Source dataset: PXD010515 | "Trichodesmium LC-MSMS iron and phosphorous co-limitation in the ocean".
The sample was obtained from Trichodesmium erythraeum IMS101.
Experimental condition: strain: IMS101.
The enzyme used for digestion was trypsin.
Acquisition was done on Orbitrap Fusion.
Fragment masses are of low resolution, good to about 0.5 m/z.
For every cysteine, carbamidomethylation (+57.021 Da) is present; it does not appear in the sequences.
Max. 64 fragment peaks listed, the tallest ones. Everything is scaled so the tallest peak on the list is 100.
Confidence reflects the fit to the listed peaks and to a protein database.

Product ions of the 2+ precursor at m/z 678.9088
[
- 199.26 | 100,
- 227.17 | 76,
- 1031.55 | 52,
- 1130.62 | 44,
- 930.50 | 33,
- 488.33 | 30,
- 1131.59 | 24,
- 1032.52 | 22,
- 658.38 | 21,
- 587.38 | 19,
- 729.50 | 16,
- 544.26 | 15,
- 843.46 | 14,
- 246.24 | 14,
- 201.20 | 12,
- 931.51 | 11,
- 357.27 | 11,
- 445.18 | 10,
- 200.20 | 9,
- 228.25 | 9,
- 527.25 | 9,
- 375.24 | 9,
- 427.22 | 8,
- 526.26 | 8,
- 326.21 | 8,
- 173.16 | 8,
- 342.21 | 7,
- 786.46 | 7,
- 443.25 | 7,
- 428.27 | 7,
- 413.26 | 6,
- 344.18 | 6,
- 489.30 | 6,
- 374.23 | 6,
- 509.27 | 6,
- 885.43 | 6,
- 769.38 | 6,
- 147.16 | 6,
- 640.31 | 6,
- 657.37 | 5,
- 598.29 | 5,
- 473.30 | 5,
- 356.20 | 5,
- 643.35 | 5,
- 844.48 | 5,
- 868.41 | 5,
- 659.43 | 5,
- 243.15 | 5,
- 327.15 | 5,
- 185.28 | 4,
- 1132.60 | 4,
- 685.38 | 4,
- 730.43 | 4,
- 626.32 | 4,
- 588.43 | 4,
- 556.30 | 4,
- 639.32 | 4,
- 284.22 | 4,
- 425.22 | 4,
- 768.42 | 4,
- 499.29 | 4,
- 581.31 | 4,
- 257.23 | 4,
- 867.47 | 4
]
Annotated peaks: y1 +K (147.16), y2 +V (246.24), y3 +E (375.24), y4 +L (488.33), y5 +V (587.38), y6 +A (658.38), y7 +A (729.50), y8 +N (843.46), y9 +S (930.50), y10 +T (1031.55), y11 +V (1130.62), b2 +LI (227.17), b3 +V (326.21), b4 +T (427.22), y3-H2O (357.27), y6-H2O (640.31), a2 (199.26), y4 iso1 (489.30), y5 iso1 (588.43), y6 iso1 (659.43), y7 iso1 (730.43), y8 iso1 (844.48), y9 iso1 (931.51), y10 iso1 (1032.52), y11 iso1 (1131.59)
Best candidate: LIVTSNAAVLEVK (0.99)
Formula: C61H109N15O19; Precursor mass error: +0.5 ppm; Intensity explained: 70%; Bonds covered: 11 of 12; Protein: Heme utilization protein HuvX (Tery_2539, Q111T3); Precursor neutral mass: 1355.803 Da; Order taken from the database: none